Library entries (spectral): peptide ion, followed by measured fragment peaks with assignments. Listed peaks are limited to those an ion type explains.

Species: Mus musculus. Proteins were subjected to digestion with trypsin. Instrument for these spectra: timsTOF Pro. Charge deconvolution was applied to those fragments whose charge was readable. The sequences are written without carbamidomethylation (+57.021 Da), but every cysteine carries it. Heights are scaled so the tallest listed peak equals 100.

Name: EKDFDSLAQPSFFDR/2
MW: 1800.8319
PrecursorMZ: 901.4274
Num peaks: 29
240.133 3 b2-H2O
355.160 5 b3-H2O
373.170 8 b3
437.213 4 y3
492.243 3 a4
502.227 4 b4-H2O
520.238 4 b4
584.282 3 y4
617.255 7 b5-H2O
635.266 12 b5
671.315 5 y5
704.289 3 b6-H2O
722.299 6 b6
751.344 5 y6-NH3
817.374 6 b7-H2O
879.406 6 y7-NH3
888.410 6 b8-H2O
896.427 26 y7
906.422 10 b8
967.464 35 y8
1016.468 7 b9-H2O
1034.481 14 b9
1080.548 11 y9
1167.582 17 y10
1282.608 11 y11
1429.676 3 y12
1544.703 5 y13
1672.800 6 y14
1801.844 100 parent
Assignment confidence: secure

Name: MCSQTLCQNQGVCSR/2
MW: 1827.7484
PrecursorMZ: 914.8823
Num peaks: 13
422.177 33 y3
507.167 19 b4
578.270 100 y5
590.209 22 b5-H2O
611.270 16 y10^2
721.295 42 b6
769.329 18 y13^2
803.333 16 y7-NH3
820.374 18 y7
948.439 22 y8
1091.428 30 y9-NH3
1322.573 28 y11
1519.650 38 y13-H2O
Assignment confidence: secure